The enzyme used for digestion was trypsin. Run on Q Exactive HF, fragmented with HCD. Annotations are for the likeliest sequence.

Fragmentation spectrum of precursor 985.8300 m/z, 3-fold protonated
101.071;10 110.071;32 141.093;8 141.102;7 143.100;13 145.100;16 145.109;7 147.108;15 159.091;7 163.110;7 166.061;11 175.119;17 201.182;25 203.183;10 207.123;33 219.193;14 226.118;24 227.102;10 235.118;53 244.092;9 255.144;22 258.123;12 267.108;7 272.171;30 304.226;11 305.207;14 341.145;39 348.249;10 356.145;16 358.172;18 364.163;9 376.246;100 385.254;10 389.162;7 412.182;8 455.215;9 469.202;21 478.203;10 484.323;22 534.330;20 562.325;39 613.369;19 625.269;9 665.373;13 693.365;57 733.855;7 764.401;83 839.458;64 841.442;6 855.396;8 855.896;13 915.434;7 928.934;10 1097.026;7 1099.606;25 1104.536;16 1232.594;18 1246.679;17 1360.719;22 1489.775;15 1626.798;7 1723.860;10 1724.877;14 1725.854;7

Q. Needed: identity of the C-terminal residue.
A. Arginine (R).

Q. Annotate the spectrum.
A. 175.119 [y1] | 272.171 [y2] | 385.254 [y3] | 484.323 [y4] | 613.369 [y5] | 839.458 [y7] | 1099.606 [y9] | 1246.679 [y10] | 1360.719 [y11] | 1489.775 [y12] | 1626.798 [y13] | 1723.860 [y14] | 376.246 [b1] | 562.325 [b2] | 693.365 [b3] | 764.401 [b4] | 1104.536 [b7] | 1232.594 [b8] | 733.855 [b10(2+)] | 855.396 [b12(2+)] | 928.934 [b13(2+)] | 255.144 [y2-NH3] | 348.249 [a1] | 534.330 [a2] | 665.373 [a3] | 207.123 [int(PH-CO)] | 226.118 [int(PQ)] | 227.102 [int(PE)] | 235.118 [int(PH)] | 244.092 [int(QD)] | 267.108 [int(HE)] | 341.145 [int(PQD)] | 356.145 [int(PEE)] | 389.162 [int(WMA)] | 412.182 [int(APQD)] | 469.202 [int(PQDQ)] | 478.203 [int(DQPH)] | 625.269 [int(PHENF)] | 101.071 [imm Q] | 110.071 [imm H] | 159.091 [imm W] | 855.896 [b12(2+) iso1] | 1724.877 [y14 iso1]

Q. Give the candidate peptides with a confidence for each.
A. (itraq8)-AWMAPQDQPHENFIFPEEVLPR
Chance of being right: 99%
Close rivals: none found